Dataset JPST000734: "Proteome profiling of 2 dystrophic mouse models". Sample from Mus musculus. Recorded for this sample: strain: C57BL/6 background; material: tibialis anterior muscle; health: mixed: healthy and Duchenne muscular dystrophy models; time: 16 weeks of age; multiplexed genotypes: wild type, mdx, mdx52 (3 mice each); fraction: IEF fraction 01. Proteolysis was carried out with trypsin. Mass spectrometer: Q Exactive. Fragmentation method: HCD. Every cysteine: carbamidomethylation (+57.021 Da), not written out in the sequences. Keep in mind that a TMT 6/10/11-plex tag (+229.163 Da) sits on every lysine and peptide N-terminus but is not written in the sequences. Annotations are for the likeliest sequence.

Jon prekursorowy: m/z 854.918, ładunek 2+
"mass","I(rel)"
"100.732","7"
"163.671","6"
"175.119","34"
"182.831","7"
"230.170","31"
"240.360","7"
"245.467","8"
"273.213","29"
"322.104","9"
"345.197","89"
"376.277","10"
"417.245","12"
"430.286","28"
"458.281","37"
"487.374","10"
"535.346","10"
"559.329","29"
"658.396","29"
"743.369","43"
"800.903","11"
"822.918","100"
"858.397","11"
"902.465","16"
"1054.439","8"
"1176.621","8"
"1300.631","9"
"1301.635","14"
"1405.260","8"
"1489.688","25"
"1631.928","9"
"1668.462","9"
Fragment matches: 175.119 = y1 | 417.245 = y3 | 345.197 = b1 | 458.281 = b2 | 559.329 = b3 | 658.396 = b4 | 902.465 = b6 | 743.369 = y6-CH4SO | 858.397 = y7-CH4SO | 1300.631 = y11-CH4SO | 430.286 = a2 | 822.918 = p-CH4SO(2+) | 230.170 = tag ion | 1301.635 = y11-CH4SO 13C
Peptide matches: {"DITVEDM[+15.9949]NELER": "near certain, 99%"}
Mods: oxidation on M7
Molecular formula: C67[13C]4H118N17[15N]O28S
Theoretical neutral mass: 1707.8188 Da
Matched intensity: 73%
From protein: Cyclin-Y (Ccny, Q8BGU5)
Position in protein: 243-254
Taxon: Mus musculus